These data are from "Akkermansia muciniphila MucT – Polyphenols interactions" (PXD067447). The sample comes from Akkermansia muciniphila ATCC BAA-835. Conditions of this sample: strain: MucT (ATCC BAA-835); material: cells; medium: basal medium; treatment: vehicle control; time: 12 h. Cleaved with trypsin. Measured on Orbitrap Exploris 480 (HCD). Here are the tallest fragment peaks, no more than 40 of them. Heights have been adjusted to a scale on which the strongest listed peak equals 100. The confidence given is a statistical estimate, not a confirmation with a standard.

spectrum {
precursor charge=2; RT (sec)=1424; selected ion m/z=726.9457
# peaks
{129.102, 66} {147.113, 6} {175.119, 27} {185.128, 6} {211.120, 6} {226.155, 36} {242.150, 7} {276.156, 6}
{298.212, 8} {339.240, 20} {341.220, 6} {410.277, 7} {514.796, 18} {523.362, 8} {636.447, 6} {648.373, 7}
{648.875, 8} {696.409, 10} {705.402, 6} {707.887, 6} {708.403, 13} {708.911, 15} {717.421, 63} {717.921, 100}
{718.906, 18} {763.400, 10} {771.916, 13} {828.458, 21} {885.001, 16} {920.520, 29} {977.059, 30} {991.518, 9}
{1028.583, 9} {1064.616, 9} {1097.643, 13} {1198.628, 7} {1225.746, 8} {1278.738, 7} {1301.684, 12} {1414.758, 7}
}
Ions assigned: 175.119: y1, 1097.643: y9, 1064.616: b9, 1225.746: y10, 211.120: b2-NH3
Shortlist: {"ARKPIVVWNITR": 0.90}
Modifications: none
Monoisotopic mass: 1451.8725 Da
Precursor error: +3.0 ppm
Cleavages seen: 4 of 11
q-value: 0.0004
From protein: Pre-heme d1 synthase (Amuc_0791, B2UQ90)
Species: Akkermansia muciniphila
Measured neutral mass: 1451.877 Da
Residues the ladder does not order: A1-R2, P4-N9, I10-T11
Further peaks fit a co-eluting peptide: PKIALIQLSADARPSVNKEK, charge 3, m/z 726.76; its peaks: 147.113: y1, 226.155: b2, 276.156: y2, 339.240: b3, 410.277: b4, 523.362: b5, 636.447: b6, 1028.583: y9, 1301.684: y12, 1414.758: y13